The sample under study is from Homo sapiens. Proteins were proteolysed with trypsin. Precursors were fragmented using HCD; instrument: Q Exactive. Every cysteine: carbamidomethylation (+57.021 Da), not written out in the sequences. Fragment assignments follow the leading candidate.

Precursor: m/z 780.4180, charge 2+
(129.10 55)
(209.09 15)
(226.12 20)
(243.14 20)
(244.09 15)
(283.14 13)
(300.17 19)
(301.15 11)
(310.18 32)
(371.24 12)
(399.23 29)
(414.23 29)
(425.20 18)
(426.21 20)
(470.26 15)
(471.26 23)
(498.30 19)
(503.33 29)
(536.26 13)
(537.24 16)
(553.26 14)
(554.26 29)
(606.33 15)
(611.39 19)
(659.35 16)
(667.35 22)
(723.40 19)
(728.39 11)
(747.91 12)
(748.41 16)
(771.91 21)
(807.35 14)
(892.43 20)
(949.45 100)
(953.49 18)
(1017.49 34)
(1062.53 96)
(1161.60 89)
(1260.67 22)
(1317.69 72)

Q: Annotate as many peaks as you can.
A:
949.45: y9
1062.53: y10
1161.60: y11
1317.69: y13
503.33: y4
399.23: b4
1260.67: y12
771.91: p-NH3++
243.14: b2
226.12: b2-NH3
892.43: y8
611.39: b6
300.17: b3
723.40: y14++
498.30: b5
659.35: y13++
283.14: b3-NH3
371.24: a4
301.15: int. GDK

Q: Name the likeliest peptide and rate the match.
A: NKGVVLGGCGDKSIR
Confidence: confident